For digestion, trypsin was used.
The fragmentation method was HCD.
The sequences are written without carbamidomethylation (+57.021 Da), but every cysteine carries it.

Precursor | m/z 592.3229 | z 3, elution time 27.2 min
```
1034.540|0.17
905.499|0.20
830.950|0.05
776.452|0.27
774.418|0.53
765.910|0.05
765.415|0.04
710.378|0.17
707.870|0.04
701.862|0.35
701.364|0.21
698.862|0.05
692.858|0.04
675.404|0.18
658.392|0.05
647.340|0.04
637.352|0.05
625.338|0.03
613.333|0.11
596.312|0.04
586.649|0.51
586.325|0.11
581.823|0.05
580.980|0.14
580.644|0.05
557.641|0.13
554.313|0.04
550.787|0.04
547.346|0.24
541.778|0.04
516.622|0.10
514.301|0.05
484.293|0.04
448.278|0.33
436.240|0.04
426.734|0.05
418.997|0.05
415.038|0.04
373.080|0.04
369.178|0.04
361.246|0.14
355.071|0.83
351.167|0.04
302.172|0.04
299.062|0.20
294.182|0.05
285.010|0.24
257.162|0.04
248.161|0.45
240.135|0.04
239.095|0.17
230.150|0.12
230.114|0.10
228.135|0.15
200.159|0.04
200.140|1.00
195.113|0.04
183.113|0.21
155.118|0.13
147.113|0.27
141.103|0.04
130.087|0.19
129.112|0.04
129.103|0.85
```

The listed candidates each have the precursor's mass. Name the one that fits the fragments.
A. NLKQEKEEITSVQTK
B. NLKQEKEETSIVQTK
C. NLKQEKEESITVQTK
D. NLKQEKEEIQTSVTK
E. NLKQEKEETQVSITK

E (NLKQEKEETQVSITK). b and y ions matched to peaks: 12 for A, 14 for B, 12 for C, 12 for D and 18 for E.

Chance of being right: 99%
Fragment assignments: 147.113: y1, 248.161: y2, 361.246: y3, 448.278: y4, 547.346: y5, 675.404: y6, 776.452: y7, 905.499: y8, 1034.540: y9, 581.823: y10++, 710.378: y12++, 774.418: y13++, 830.950: y14++, 554.313: y14+++, 228.135: b2, 484.293: b4, 613.333: b5, 550.787: b9++, 707.870: b12++, 129.103: y1-H2O, 130.087: y1-NH3, 230.150: y2-H2O, 701.364: y12-H2O++, 701.862: y12-NH3++, 765.415: y13-H2O++, 765.910: y13-NH3++, 596.312: b5-NH3, 426.734: b7-H2O++, 541.778: b9-H2O++, 698.862: b12-H2O++, 200.140: a2, 586.325: precursor-H2O+++, 586.649: precursor-NH3+++, 230.114: int. TQ, 257.162: int. KQ, 302.172: int. SIT, 514.301: int. KQEK